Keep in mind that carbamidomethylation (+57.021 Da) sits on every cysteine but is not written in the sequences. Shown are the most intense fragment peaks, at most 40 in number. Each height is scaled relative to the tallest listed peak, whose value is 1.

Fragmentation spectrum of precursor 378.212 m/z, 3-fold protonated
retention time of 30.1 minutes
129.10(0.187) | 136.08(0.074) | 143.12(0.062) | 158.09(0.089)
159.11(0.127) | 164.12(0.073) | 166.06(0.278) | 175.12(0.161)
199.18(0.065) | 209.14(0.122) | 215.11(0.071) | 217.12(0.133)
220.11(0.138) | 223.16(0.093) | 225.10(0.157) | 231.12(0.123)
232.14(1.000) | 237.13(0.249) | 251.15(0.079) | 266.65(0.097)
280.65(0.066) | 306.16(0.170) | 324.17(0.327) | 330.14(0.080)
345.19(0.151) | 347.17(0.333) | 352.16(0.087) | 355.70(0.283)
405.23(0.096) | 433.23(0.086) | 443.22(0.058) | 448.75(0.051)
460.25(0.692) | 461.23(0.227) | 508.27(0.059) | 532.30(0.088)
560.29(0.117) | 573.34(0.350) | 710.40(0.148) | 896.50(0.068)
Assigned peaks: 158.09 y1-17, 175.12 y1, 209.14 a2, 215.11 y2-17, 223.16 int(HI-28), 225.10 int(HS), 232.14 y2, 237.13 b2, 251.15 int(HI), 280.65 b5^2, 306.16 b3-18, 324.17 b3, 330.14 y3-17, 345.19 y9^3, 347.17 y3, 355.70 y6^2, 405.23 b4-18, 443.22 y4-17, 448.75 y8^2, 460.25 y4, 461.23 int(HSVH), 508.27 y9-18^2, 532.30 a5, 560.29 b5, 573.34 y5, 710.40 y6, 896.50 y8
Peptide matches:
1. VHSVHIIDGR [0.99]
Modifications: none; Calculated mass: 1131.6149 Da; Bonds covered: 9 of 9; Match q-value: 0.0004; Protein match: Acetylglutamate kinase (argB, Q1LS50); Location: 278-287; Peptide ends: one end was not made by the enzyme; Residues the ladder does not order: none

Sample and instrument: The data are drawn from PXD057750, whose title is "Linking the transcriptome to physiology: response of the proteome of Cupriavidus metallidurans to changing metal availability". The sample was sourced from Cupriavidus metallidurans CH34. Conditions of this sample: medium: Tris-buffered mineral salt medium with sodium gluconate. Digested with trypsin. Fragmentation was carried out by HCD, with Orbitrap Exploris 480 as the instrument.